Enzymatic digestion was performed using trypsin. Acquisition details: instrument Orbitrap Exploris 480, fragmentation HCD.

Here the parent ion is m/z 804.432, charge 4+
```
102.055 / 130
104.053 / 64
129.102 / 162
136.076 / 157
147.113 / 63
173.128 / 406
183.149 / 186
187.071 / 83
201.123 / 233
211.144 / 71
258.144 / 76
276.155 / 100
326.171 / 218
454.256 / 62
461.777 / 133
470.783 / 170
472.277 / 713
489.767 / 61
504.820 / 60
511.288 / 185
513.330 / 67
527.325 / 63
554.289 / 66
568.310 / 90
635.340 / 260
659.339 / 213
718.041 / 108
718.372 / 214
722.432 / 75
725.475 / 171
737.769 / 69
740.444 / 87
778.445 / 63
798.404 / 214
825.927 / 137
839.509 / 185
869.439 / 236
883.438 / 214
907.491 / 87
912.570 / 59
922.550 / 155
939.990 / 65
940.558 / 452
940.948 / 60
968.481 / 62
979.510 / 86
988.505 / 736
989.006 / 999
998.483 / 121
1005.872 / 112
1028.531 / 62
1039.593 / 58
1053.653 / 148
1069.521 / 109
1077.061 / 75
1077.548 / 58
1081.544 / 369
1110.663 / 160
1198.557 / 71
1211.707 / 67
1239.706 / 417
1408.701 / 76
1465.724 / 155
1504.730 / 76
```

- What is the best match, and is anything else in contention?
  SLLGRVVNTLGEPIDGKGPIEAEAYYPVEK
Reliability: secure

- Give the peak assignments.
  y1 (147.113) | y2 (276.155) | y4 (472.277) | y5 (635.340) | y6 (798.404) | y7 (869.439) | y8 (998.483) | y9 (1069.521) | y10 (1198.557) | y12 (1408.701) | y13 (1465.724) | y15²⁺ (825.927) | y16²⁺ (883.438) | y18²⁺ (988.505) | y18³⁺ (659.339) | y20²⁺ (1081.544) | b2 (201.123) | b5 (527.325) | b8 (839.509) | b9 (940.558) | b9²⁺ (470.783) | b11 (1110.663) | b12 (1239.706) | y1-H2O (129.102) | y2-H2O (258.144) | b9-H2O (922.550) | b9-H2O²⁺ (461.777) | a2 (173.128) | a12 (1211.707) | internal PI-CO (183.149) | internal GE (187.071) | internal PI (211.144) | internal PID (326.171) | internal PIDGK (511.288) | internal PIDGKG (568.310) | imm. E (102.055) | imm. Y (136.076) | y18²⁺ 13C (989.006)

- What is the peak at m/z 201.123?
  m/z: 201.123 | Ion: b2 | Description: the first 2 residues (SL), charge 1+